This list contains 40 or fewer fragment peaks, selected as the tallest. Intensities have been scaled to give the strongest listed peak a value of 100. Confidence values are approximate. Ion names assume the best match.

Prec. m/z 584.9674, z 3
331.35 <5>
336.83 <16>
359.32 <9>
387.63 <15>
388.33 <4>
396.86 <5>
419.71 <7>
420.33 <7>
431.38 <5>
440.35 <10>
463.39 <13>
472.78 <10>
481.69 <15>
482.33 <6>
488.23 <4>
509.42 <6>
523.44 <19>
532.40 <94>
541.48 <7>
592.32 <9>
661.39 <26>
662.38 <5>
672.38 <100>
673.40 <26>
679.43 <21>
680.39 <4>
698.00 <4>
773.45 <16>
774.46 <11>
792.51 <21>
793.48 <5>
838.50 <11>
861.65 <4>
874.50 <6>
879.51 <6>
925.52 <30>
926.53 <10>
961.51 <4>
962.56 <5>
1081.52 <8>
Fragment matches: y6++ (336.83), y3+ (359.32), y7++ (387.63), b1+ (420.33), b6++ (440.35), y9++ or b7-H2O++ (481.69), y4+ (488.23), b8-H2O++ (532.40), b8++ (541.48), b3+ (592.32), b4-H2O+ (661.39), b4-H2O+ isotope (662.38), y6+ (672.38), y6+ isotope (673.40), b4+ (679.43), b4+ isotope (680.39), b11++ (698.00), y7+ (773.45), b5+ (792.51), b5+ isotope (793.48), y8+ (874.50), b6+ (879.51), y9+ (961.51), b7-H2O+ (962.56), b8+ (1081.52)
Leading candidate: [iTRAQ8plex]-DTASLSTTPSESPR
Estimated probability: 99%
Monoisotopic mass: 1751.8844 Da
Share of listed intensity explained: 75%
Bond coverage: 9 of 13
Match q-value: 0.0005
Source protein: Gephyrin (Gphn, Q03555)
Location: 272-285

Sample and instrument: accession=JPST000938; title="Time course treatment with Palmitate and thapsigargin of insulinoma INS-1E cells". The sample comes from Rattus rattus. Sample conditions: material: INS-1E insulinoma cells; strain: INS-1E. The proteins underwent trypsin digestion. Fragmentation: CID; instrument: LTQ Orbitrap Velos. Fragments were measured at unit resolution, so match them within 0.5 m/z.